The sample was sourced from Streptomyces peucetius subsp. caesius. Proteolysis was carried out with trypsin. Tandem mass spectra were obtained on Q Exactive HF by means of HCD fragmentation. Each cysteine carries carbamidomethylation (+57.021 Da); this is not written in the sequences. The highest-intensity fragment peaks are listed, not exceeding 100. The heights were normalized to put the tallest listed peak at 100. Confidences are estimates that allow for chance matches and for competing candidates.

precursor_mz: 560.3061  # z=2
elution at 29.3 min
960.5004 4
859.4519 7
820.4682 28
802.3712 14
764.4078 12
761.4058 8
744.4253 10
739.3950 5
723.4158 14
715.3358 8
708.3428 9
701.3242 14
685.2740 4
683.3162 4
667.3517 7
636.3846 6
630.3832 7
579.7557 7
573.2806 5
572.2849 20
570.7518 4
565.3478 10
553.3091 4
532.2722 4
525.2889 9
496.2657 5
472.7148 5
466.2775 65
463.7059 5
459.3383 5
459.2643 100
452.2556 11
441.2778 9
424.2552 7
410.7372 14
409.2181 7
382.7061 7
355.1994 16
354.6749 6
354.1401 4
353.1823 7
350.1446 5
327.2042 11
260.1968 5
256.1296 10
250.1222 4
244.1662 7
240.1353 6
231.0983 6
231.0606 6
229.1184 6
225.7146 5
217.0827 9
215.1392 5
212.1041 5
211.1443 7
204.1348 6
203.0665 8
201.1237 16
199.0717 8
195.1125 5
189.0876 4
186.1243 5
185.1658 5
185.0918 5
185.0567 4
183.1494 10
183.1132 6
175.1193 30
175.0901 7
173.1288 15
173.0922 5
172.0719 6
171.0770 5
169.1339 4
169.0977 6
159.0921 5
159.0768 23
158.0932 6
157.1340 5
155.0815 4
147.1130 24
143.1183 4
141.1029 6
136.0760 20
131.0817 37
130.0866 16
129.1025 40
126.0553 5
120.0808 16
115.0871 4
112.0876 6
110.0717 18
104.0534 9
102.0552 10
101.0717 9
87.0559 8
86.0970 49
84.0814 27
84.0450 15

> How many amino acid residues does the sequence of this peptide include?
Number of residues: 11.

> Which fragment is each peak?
* 175.1193 = y1 +R
* 466.2775 = y4 +PPP
* 565.3478 = y5 +V
* 636.3846 = y6 +A
* 723.4158 = y7 +S
* 820.4682 = y8 +P
* 410.7372 = y8²⁺
* 459.2643 = y9²⁺ +P
* 158.0932 = y1-NH3
* 175.0901 = a2
* 256.1296 = int. PSA
* 353.1823 = int. APPS
* 355.1994 = int. PSAV
* 104.0534 = M immonium
* 112.0876 = R-NH3 immonium

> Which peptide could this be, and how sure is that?
1. MAPPSAVPPPR [0.99]
Further peaks fit a co-eluting peptide: SATDNAGELIK, charge 2, m/z 559.79; its peaks: y1 147.1130, b2 159.0768, y2 260.1968, y6 630.3832, y7 744.4253, y8 859.4519, y9 960.5004